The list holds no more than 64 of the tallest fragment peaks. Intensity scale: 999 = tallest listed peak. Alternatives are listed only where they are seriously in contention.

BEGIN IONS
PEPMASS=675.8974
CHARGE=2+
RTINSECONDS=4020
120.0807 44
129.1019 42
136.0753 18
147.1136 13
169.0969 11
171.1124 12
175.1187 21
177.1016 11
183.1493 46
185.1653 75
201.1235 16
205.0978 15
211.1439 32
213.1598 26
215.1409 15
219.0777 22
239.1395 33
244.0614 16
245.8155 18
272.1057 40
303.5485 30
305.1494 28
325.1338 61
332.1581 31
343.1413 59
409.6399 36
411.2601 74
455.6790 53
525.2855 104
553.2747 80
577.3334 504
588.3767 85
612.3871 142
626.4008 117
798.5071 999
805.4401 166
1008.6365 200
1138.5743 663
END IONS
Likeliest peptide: C[+39.9949]KAPLPISLLQK
Certainty: 40%
Other possibilities: another sequence or form (prob. 60%)
Precursor neutral mass: 1349.780 Da
Peak identities: y1 at 147.11; y5 at 588.38; y7 at 798.51; y9 at 1008.64; b2 at 272.11; b3 at 343.14; b5 at 553.27; y1-H2O at 129.10; b3-H2O at 325.13; a5 at 525.29; internal LPIS at 411.26

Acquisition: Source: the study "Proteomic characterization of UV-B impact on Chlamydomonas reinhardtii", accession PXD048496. The biological source of the sample is Chlamydomonas reinhardtii. Experimental condition: material: cells, membrane-enriched pellet; treatment: control (UV-B blocked); time: 16 h; medium: High Salt Medium. Proteins were proteolysed with trypsin. MS instrument: Q Exactive HF.